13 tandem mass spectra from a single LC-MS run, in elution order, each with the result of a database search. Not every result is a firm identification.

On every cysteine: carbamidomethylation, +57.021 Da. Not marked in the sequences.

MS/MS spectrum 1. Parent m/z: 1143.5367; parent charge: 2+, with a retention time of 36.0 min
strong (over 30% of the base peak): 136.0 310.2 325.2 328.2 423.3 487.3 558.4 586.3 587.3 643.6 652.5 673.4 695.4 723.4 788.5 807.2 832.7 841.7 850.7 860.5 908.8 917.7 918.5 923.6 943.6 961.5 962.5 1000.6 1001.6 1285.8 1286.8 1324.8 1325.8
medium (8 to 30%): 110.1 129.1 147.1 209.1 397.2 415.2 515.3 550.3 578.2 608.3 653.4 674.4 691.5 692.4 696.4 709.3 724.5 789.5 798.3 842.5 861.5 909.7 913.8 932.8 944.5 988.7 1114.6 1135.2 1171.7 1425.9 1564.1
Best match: VYDHAHHTPLNPDDSYLYK with an M+1 precursor, 0.99
Modified residues: none; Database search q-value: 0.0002; Species: Toxoplasma gondii
Fragment assignments:
147.1	y1
310.2	y2
423.3	y3
673.4	y5
788.5	y6
1000.6	y8
1114.6	y9
1324.8	y11
1425.9	y12
515.3	b4
723.4	b6
860.5	b7
961.5	b8
1171.7	b10
1285.8	b11
643.6	b11++
807.2	b14++
988.7	b17++
129.1	y1-H2O
943.6	b8-H2O
487.3	a4
695.4	a6
586.3	b5 or y4
850.7	y14++ or b15++
110.1	imm H
136.0	imm Y
674.4	y5 isotope
724.5	b6 isotope
861.5	b7 isotope
944.5	b8-H2O isotope
962.5	b8 isotope
1001.6	y8 isotope
1325.8	y11 isotope

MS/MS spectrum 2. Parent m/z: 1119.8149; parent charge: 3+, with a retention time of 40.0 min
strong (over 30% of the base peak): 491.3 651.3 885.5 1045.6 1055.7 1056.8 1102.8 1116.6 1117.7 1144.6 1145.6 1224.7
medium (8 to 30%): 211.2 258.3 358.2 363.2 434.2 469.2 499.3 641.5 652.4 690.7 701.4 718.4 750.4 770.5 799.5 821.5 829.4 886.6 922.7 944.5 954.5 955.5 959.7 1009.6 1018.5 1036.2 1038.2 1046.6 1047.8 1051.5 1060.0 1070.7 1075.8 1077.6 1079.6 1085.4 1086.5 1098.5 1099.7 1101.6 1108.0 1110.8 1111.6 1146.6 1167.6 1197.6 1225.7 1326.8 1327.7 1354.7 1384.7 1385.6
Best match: RSPQTAEDCVPLSCNEQCGGTSTAVCGASEK with an M+1 precursor, 0.98
Modified residues: only the fixed ones; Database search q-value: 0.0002; Species: Toxoplasma gondii
Fragment assignments:
363.2	y3
434.2	y4
491.3	y5
651.3	y6
750.4	y7
821.5	y8
1009.6	y10
1167.6	y12
1224.7	y13
1384.7	y14
469.2	b4
641.5	b6
770.5	b7
885.5	b8
1045.6	b9
1144.6	b10
1354.7	b12
1086.5	b19-H2O++
652.4	y6 isotope
886.6	b8 isotope
1046.6	b9 isotope
1145.6	b10 isotope
1225.7	y13 isotope

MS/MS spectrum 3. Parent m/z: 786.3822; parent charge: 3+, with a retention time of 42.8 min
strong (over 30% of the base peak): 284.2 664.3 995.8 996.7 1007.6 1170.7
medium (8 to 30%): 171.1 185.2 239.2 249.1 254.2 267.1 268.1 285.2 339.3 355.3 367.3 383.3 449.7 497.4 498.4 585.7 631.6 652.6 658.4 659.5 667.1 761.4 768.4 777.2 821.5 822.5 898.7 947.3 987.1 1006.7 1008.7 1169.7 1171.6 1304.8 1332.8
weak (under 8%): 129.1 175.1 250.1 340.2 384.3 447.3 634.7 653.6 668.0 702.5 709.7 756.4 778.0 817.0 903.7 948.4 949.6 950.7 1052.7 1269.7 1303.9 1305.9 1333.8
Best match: LPGVPPYAN[Deamidated]DPISHHGGSQEQR, 0.60
Fragment assignments:
175.1	y1
761.4	y7
449.7	y8++
1332.8	y12
667.1	y12++
947.3	y17++
995.8	y18++
664.3	y18+++
268.1	b3
367.3	b4
987.1	y18-H2O++
1007.6	b10-H2O
339.3	a4
1008.7	b10-H2O isotope
1333.8	y12 isotope

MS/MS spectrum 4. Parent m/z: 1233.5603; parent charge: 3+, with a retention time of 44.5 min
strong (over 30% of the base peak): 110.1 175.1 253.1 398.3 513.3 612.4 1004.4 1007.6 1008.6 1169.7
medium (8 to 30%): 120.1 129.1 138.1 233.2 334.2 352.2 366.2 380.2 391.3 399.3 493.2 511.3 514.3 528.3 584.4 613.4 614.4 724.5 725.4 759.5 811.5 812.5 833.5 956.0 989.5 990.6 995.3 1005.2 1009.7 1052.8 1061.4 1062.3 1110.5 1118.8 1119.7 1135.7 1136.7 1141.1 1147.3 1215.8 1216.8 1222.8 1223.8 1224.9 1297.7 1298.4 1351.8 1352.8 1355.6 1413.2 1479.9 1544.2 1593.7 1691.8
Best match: FLHDVFDDDNEDDNPSN[Deamidated]TKQESKPVSPVHTDR, 0.40; alternatively FLHDVFDDDNEDDN[Deamidated]PSNTKQESKPVSPVHTDR, 0.25; alternatively FLHDVFDDDNEDDNPSNTKQESKPVSPVHTDR with an M+1 precursor, 0.15; alternatively FLHDVFDDDN[Deamidated]EDDNPSNTKQESKPVSPVHTDR, 0.05
Either deamidation, or the instrument picked a heavier isotope.
Species: Toxoplasma gondii
Fragment assignments, taking the likeliest candidate:
175.1	y1
391.3	y3
528.3	y4
724.5	y6
811.5	y7
1007.6	y9
1135.7	y10
1222.8	y11
1351.8	y12
1479.9	y13
956.0	y17++
1004.4	y18++
1298.4	y23++
1355.6	y24++
1413.2	y25++
1544.2	y27++
1593.7	y28++
1147.3	y30+++
398.3	b3
513.3	b4
612.4	b5
759.5	b6
989.5	b8
1110.5	b19++
511.3	y4-NH3
233.2	a2
584.4	a5
380.2	b6++ or b3-H2O
110.1	imm H
120.1	imm F
399.3	b3 isotope
514.3	b4 isotope
613.4	b5 isotope
725.4	y6 isotope
812.5	y7 isotope
1008.6	y9 isotope
1136.7	y10 isotope
1223.8	y11 isotope
1352.8	y12 isotope

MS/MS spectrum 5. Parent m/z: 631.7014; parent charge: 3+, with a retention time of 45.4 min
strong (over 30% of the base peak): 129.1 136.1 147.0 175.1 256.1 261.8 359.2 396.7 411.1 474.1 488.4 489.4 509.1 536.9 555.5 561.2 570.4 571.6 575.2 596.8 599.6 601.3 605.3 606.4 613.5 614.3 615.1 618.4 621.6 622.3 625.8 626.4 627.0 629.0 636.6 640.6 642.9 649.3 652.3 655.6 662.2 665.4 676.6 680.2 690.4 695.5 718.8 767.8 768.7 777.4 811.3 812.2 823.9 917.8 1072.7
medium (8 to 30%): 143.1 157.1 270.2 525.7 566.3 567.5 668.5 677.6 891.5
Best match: RLPLSPRPPPPPLDSPR with an M+1 precursor, 0.99
Modified residues: none; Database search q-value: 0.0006; Species: Toxoplasma gondii
Fragment assignments:
175.1	y1
359.2	y3
474.1	y4
488.4	y9++
1072.7	y10
536.9	y10++
615.1	y11++
812.2	y15++
270.2	b2
605.3	b11++
767.8	b14++
811.3	b15++
157.1	y1-H2O
129.1	a1

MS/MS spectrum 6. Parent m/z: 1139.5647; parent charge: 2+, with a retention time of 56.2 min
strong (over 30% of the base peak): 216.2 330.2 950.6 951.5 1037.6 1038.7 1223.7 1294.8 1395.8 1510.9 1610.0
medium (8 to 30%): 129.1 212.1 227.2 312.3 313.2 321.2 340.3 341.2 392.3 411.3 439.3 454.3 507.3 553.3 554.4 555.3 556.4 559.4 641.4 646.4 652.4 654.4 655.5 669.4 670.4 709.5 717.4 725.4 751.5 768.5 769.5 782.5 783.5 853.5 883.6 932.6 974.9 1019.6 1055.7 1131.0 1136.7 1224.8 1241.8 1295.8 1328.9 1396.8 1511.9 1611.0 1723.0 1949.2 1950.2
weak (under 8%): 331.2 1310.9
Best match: SKNPEIVN[Deamidated]TASVSPAGAFDASSK, 0.98
Modified residues: deamidation on N8; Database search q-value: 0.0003; Species: Toxoplasma gondii
Fragment assignments:
321.2	y3
392.3	y4
507.3	y5
654.4	y6
725.4	y7
782.5	y8
853.5	y9
950.6	y10
1037.6	y11
1136.7	y12
1223.7	y13
1294.8	y14
1395.8	y15
1510.9	y16
1610.0	y17
1723.0	y18
1949.2	y20
216.2	b2
330.2	b3
556.4	b5
669.4	b6
768.5	b7
883.6	b8
1055.7	b10
1241.8	b12
1328.9	b13
932.6	y10-H2O
1019.6	y11-H2O
312.3	b3-H2O
652.4	b6-NH3
751.5	b7-NH3
1310.9	b13-H2O
641.4	a6
1131.0	precursor-H2O++
655.5	y6 isotope
670.4	b6 isotope
769.5	b7 isotope
783.5	y8 isotope
951.5	y10 isotope
1038.7	y11 isotope
1295.8	y14 isotope
1396.8	y15 isotope
1511.9	y16 isotope
1611.0	y17 isotope
1950.2	y20 isotope

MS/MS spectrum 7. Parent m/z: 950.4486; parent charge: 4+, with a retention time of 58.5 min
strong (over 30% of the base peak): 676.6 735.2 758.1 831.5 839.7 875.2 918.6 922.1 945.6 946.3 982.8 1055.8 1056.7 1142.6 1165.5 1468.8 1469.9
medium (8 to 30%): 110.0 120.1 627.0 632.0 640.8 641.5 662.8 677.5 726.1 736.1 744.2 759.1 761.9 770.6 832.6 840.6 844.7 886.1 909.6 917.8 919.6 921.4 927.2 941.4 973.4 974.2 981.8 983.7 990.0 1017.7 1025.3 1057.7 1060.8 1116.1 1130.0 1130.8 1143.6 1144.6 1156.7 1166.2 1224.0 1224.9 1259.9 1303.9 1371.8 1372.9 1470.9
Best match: DRPAASGSSAGVSHAYYASQ[Deamidated]FFAPGSATHSPQLSGSSR with an M+1 precursor, 0.75; alternatively DRPAASGSSAGVSHAYYASQFFAPGSATHSPQLSGSSR with an M+2 precursor, 0.15
Either deamidation, or the instrument picked a heavier isotope.
Species: Toxoplasma gondii
Fragment assignments, taking the likeliest candidate:
831.5	y8
918.6	y9
1055.8	y10
1156.7	y11
1371.8	y14
1468.8	y15
735.2	y15++
770.6	y16++
917.8	y18++
1142.6	y22++
1259.9	y24++
886.1	y25+++
676.6	b15++
758.1	b16++
839.7	b17++
875.2	b18++
1165.5	b23++
974.2	b20-H2O++
1056.7	b21++ or b12
120.1	imm F
832.6	y8 isotope
919.6	y9 isotope
1372.9	y14 isotope
1469.9	y15 isotope

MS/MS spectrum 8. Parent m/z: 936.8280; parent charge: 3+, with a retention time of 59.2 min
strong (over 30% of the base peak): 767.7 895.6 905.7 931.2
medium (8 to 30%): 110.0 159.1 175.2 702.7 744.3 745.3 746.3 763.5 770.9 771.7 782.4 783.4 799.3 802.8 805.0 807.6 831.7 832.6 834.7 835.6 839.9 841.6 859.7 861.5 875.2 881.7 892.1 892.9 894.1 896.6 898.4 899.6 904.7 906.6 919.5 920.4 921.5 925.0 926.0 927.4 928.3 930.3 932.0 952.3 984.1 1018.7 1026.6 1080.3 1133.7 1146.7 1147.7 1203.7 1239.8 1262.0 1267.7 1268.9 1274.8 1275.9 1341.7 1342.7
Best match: ASNDRLQIQLQHEQQLAANFAQKR with an M+1 precursor, 0.98
Modified residues: none; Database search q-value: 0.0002; Species: Toxoplasma gondii
Fragment assignments:
175.2	y1
763.5	y6
834.7	y7
905.7	y8
1018.7	y9
1146.7	y10
1274.8	y11
702.7	y12++
770.9	y13++
807.6	y20+++
159.1	b2
898.4	b8
1026.6	b9
1267.7	b11
767.7	b13++
831.7	b14++
895.6	b15++
952.3	b16++
1080.3	b19++
1239.8	a11
110.0	imm H
906.6	y8 isotope
1147.7	y10 isotope
1268.9	b11 isotope
1275.9	y11 isotope

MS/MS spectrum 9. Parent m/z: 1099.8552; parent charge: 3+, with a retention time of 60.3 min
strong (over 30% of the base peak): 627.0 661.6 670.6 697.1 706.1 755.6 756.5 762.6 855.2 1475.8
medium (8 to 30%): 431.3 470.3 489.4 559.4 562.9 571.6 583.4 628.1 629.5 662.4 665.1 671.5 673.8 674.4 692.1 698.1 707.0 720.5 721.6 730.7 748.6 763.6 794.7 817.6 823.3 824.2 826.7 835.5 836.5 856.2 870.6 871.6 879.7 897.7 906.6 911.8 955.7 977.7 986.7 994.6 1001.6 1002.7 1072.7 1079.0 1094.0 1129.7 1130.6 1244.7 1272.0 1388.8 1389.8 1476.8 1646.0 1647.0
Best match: SRPELHDAAM[Oxidation]QSAIQGLSGSDGAMDPVGAHFK with an M+1 precursor, 0.95
Modified residues: oxidation on M10; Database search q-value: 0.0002; Species: Toxoplasma gondii
Fragment assignments:
431.3	y3
559.4	y5
755.6	y7
870.6	y8
1001.6	y9
1072.7	y10
1129.7	y11
1244.7	y12
1388.8	y14
1475.8	y15
1646.0	y17
470.3	b4
583.4	b5
720.5	b6
835.5	b7
906.6	b8
977.7	b9
489.4	b9++
562.9	b10++
627.0	b11++
670.6	b12++
706.1	b13++
762.6	b14++
826.7	b15++
855.2	b16++
911.8	b17++
1272.0	b25++
817.6	b7-H2O or b15-H2O++
1094.0	precursor-H2O+++
756.5	y7 isotope
836.5	b7 isotope
871.6	y8 isotope
1130.6	y11 isotope
1389.8	y14 isotope
1476.8	y15 isotope
1647.0	y17 isotope

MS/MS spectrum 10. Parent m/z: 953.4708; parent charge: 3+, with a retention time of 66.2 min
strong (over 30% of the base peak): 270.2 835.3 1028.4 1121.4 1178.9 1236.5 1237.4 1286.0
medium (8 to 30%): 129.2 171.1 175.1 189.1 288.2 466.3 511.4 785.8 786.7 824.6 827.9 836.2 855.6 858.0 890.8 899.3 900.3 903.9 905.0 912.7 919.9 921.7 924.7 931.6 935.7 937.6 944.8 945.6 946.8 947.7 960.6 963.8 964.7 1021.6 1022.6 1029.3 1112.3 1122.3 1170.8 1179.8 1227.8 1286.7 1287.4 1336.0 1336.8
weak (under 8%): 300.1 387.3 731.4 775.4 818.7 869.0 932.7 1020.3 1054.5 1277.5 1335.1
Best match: STVVDDWEEKPRPALLPQGYSCGPR with an M+1 precursor, 0.98
Modified residues: only the fixed ones; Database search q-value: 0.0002; Species: Toxoplasma gondii
Fragment assignments:
175.1	y1
1021.6	y9
511.4	y9++
786.7	y14++
835.3	y15++
899.3	y16++
963.8	y17++
1028.4	y18++
1121.4	y19++
1178.9	y20++
1236.5	y21++
824.6	y21+++
1286.0	y22++
1335.1	y23++
189.1	b2
288.2	b3
387.3	b4
1286.7	b11
171.1	b2-H2O
270.2	b3-H2O
775.4	a7
1022.6	y9 isotope

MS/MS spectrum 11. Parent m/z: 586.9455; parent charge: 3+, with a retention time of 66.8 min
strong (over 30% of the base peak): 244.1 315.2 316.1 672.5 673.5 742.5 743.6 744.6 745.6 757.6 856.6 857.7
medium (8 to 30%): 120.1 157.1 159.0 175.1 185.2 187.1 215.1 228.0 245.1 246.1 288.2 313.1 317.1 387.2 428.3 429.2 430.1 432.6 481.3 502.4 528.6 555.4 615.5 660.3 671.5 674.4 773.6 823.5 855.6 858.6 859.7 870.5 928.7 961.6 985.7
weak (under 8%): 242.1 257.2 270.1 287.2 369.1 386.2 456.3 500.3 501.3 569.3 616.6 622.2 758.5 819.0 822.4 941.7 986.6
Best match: NAAGPQETSEAADNARR with an M+1 precursor, 0.30; alternatively AATGEEGEAQGSGLGPATR, 0.15
The evidence is split between these peptides.
Fragment assignments, taking the likeliest candidate:
175.1	y1
773.6	y7
822.4	y16++
257.2	b3
856.6	b9
985.7	b10
622.2	b13++
555.4	b12-H2O++
986.6	b10 isotope

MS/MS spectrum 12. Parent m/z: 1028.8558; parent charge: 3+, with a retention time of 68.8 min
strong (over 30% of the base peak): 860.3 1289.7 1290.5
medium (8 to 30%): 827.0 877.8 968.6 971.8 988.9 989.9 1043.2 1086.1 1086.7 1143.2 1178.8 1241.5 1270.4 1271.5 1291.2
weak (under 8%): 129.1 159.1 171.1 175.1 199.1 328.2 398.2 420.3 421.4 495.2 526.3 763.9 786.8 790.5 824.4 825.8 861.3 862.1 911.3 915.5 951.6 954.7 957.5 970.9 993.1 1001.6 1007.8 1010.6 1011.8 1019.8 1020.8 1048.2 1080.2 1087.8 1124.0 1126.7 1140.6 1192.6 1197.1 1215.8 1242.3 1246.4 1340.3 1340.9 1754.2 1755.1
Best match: ASSCTPPVLSSGSVPQSAQ[Deamidated]QRPAASLVSWK, 0.40; alternatively ASSCTPPVLSSGSVPQ[Deamidated]SAQQRPAASLVSWK, 0.35; alternatively ASSCTPPVLSSGSVPQSAQQ[Deamidated]RPAASLVSWK, 0.20
Positional isomers that this scan does not fully resolve.
Species: Toxoplasma gondii
Fragment assignments, taking the likeliest candidate:
420.3	y3
790.5	y7
877.8	y16++
970.9	y18++
1043.2	y20++
1086.7	y21++
1143.2	y22++
1192.6	y23++
1241.5	y24++
1289.7	y25++
860.3	y25+++
1340.3	y26++
129.1	y1-H2O

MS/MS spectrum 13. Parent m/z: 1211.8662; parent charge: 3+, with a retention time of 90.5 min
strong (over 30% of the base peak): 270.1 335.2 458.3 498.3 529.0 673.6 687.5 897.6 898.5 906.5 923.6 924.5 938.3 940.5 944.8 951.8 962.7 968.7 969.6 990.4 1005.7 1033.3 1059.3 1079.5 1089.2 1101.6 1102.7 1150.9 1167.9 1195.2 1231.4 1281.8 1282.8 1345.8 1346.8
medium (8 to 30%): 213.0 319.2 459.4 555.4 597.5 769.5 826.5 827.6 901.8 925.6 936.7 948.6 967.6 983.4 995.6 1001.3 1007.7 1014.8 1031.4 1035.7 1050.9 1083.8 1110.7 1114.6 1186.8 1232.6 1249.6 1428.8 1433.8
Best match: YGFNENNTVTCQIGVGPDFSSPM[Oxidation]GFAN[Deamidated]DVYSTK, 0.50; alternatively YGFNEN[Deamidated]NTVTCQIGVGPDFSSPM[Oxidation]GFANDVYSTK, 0.05; alternatively YGFN[Deamidated]ENNTVTCQIGVGPDFSSPM[Oxidation]GFANDVYSTK, 0.05; alternatively YGFNENNTVTCQ[Deamidated]IGVGPDFSSPM[Oxidation]GFANDVYSTK, 0.05
Positional isomers that this scan does not fully resolve.
Fragment assignments, taking the likeliest candidate:
335.2	y3
498.3	y4
597.5	y5
898.5	y8
1249.6	y11
1433.8	y13
1167.9	y22++
1428.8	b12
940.5	b8 or y17++

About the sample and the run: The sample was taken from Toxoplasma gondii. Peptides were generated by digestion with trypsin. The peptides were measured on Orbitrap Eclipse. Fragments were measured at unit resolution, so match them within 0.5 m/z.